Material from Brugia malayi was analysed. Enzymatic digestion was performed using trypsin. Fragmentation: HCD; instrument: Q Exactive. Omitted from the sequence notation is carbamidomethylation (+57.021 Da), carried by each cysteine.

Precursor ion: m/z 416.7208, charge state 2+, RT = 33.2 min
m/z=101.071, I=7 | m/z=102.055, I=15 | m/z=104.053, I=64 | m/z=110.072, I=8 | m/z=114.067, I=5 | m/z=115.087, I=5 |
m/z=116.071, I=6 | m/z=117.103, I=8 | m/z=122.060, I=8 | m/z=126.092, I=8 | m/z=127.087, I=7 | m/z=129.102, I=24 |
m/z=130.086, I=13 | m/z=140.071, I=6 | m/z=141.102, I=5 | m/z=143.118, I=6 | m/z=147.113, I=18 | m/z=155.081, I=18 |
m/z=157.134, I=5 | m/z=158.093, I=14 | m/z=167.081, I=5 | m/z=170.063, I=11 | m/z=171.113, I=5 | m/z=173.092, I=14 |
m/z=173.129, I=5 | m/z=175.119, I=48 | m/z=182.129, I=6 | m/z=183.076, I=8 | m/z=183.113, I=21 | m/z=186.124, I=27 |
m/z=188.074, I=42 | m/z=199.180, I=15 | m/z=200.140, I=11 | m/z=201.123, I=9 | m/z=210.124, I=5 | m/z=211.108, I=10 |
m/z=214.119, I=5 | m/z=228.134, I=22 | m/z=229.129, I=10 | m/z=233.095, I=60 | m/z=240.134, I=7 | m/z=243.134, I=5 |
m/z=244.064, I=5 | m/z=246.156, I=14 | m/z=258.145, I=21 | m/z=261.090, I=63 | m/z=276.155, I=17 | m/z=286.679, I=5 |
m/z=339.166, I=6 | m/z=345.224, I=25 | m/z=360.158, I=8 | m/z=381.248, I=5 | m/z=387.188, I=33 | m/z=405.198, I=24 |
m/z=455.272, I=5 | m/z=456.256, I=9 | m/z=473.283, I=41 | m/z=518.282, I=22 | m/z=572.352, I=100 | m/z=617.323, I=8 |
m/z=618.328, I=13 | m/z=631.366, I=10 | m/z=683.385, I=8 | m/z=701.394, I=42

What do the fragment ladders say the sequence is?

The neutral mass calculated from the precursor m/z 416.7208 and charge 2+ is 831.427 Da.

y series | from C-terminus | start H2O + H+ (19.018):
y1 175.119: +156.101 = R
y2 246.156: +71.037 = A
y3 345.224: +99.068 = V
y4 473.283: +128.059 = Q
y5 572.352: +99.069 = V
y6 701.394: +129.042 = E
Last y ion to whole peptide (MH+): 131.04 = M

b series from the N-terminal end, starting value H+ (1.007):
b2 261.090: +260.083 = maybe E + M; order not shown
b3 360.158: +99.068 = V

matched_peptide = MEVQVAR; calculated_mass = 831.427 Da.

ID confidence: 99%
Peaks accounted for: y5 = 572.352, immonium M = 104.053, b2 = 261.090, a2 = 233.095, y1 = 175.119, y6 = 701.394, y4 = 473.283, y3 = 345.224, int. VQ = 228.134, immonium E = 102.055, y1-17 = 158.093, y2 = 246.156, int. VQ-28 = 200.140, y2-17 = 229.129, y4-17 = 456.256, b3 = 360.158, y6-18 = 683.385, immonium Q = 101.071, int. VA-28 = 143.118, y5^2 = 286.679, int. VA = 171.113, y4-18 = 455.272